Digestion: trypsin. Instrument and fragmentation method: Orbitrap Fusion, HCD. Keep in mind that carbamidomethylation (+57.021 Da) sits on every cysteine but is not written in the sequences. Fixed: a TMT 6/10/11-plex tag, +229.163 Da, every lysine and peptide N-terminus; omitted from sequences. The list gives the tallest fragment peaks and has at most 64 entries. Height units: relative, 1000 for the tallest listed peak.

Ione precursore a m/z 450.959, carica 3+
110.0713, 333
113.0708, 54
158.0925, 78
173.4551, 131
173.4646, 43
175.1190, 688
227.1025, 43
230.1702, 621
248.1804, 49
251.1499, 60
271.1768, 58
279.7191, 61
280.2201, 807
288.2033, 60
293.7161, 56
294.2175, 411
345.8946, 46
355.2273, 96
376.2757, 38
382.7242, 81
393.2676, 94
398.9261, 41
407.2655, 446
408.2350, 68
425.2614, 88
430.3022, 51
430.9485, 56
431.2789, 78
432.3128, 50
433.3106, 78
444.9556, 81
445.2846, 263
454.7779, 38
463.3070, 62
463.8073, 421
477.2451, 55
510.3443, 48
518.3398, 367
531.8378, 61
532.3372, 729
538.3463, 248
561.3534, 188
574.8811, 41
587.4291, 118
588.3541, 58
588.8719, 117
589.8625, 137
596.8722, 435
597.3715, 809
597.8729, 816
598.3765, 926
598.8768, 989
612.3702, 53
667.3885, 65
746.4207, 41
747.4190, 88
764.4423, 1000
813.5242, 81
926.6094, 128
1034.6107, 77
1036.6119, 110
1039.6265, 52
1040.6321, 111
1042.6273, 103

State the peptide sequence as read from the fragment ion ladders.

The precursor ion (m/z 450.959, charge 3+) has a neutral mass of 1349.855 Da.

Stepping through the y ions from the C-terminus, beginning from water plus a proton (19.018):
y1 175.1190: +156.1012 = R
y2 288.2033: +113.0843 = L/I
y3 425.2614: +137.0581 = H
y4 538.3463: +113.0849 = L/I
y5 667.3885: +129.0422 = E
y6 764.4423: +97.0538 = P
The last y ion falls 586.42 short of MH+, which corresponds to K(+229.16) with the terminal +229.16

b ions, from the N-terminus, starting at a proton (1.007):
b1 587.4291: +586.4218 = K(+229.16) with the terminal +229.16
b3 813.5242: +226.0951 = a gap (could be E + P, in either order)
b4 926.6094: +113.0852 = L/I
MH+ - H2O - last b ion: 406.24 = an unread stretch

The matched sequence, KPEIHLR, has a theoretical mass of 1349.855 Da. The masses do not tell L from I, so that choice is not read from the ladders.

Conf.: 99%
Assigned peaks: 110.0713 = immonium H; 158.0925 = y1-NH3+; 175.1190 = y1+; 227.1025 = internal PE; 230.1702 = tag ion; 251.1499 = internal IH; 271.1768 = y2-NH3+; 288.2033 = y2+; 294.2175 = b1++; 382.7242 = y6++; 407.2655 = b3++; 408.2350 = y3-NH3+; 425.2614 = y3+; 444.9556 = p-H2O+++; 445.2846 = p-NH3+++; 463.8073 = b4++; 477.2451 = internal PEIH; 532.3372 = b5++; 538.3463 = y4+; 587.4291 = b1+; 667.3885 = y5+; 747.4190 = y6-NH3+; 764.4423 = y6+; 813.5242 = b3+; 926.6094 = b4+